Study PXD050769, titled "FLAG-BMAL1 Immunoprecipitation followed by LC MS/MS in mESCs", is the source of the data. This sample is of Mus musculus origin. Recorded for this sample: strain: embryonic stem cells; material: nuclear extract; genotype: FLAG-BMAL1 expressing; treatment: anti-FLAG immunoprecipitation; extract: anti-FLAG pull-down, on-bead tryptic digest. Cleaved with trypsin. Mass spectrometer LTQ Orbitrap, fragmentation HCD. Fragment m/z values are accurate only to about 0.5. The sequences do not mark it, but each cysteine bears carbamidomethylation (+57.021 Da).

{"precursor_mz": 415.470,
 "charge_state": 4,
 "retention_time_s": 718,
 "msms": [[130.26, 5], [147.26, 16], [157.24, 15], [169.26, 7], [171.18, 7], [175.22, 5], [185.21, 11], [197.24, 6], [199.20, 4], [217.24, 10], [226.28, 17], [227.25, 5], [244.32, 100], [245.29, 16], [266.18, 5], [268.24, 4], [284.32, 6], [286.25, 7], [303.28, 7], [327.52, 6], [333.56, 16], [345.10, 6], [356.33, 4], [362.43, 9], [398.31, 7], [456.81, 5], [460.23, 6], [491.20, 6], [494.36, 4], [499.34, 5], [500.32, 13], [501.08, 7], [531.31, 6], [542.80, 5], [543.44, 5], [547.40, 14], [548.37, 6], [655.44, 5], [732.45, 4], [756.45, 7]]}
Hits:
- SPVKQDKSEISTDPK	99%
Formula: C70H119N19O27
Theoretical neutral mass: 1657.8523 Da
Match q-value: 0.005
Residues whose order the peaks leave open: S1-P2, K4-D6, K7-E9, S11-D13
Peak assignments: y_1 147.26, y_2 244.32, y_5 547.40, b_2 185.21, b_3 284.32, b_6 655.44, b_9²⁺ 500.32, y_2-H2O 226.28, a_2 157.24, y_5+i 548.37